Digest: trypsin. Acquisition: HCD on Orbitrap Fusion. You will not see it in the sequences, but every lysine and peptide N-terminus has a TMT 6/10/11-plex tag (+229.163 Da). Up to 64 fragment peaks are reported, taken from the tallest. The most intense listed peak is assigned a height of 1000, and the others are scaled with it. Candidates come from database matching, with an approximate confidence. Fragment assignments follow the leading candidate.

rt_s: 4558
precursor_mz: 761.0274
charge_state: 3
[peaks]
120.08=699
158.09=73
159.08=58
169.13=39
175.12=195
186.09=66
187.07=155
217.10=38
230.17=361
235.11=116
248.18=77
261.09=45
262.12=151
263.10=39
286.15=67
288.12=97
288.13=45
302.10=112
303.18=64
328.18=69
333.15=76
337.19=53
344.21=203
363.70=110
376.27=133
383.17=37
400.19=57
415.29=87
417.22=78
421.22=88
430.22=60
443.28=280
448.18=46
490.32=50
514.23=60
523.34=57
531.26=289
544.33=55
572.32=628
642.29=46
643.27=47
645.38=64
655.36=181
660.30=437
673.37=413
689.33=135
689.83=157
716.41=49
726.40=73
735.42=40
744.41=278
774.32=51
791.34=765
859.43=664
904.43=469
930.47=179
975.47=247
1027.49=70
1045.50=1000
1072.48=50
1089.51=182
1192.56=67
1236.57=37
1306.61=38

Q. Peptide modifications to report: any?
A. No modifications to list.

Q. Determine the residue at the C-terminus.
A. Arginine, i.e. R.

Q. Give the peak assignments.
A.
  175.12 y1+
  303.18 y2+
  417.22 y3+
  531.26 y4+
  660.30 y5+
  791.34 y6+
  904.43 y7+
  975.47 y8+
  1089.51 y9+
  1236.57 y10+
  344.21 b1+
  443.28 b2+
  572.32 b3+
  673.37 b4+
  744.41 b5+
  859.43 b6+
  930.47 b7+
  1045.50 b8+
  1192.56 b9+
  1306.61 b10+
  158.09 y1-NH3+
  286.15 y2-NH3+
  400.19 y3-NH3+
  514.23 y4-NH3+
  642.29 y5-H2O+
  643.27 y5-NH3+
  774.32 y6-NH3+
  1072.48 y9-NH3+
  655.36 b4-H2O+
  726.40 b5-H2O+
  1027.49 b8-H2O+
  415.29 a2+
  544.33 a3+
  645.38 a4+
  716.41 a5+
  159.08 AD-CO internal
  186.09 NA internal
  187.07 AD internal
  235.11 DF-CO internal
  261.09 ME internal
  262.12 FN internal
  263.10 DF internal
  288.12 TAD internal
  302.10 DAD internal
  333.15 FNA internal
  448.18 ADFN internal
  120.08 F immonium
  230.17 cleaved tag

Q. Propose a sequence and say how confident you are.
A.
#1 NVETADADFNALMENNQR (prob. 99%)

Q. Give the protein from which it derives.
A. GH09761p (Dmel\CG11892, Q7K025), residues 387 to 404.

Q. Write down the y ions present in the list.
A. y1, y2, y3, y4, y5, y6, y7, y8, y9 and y10.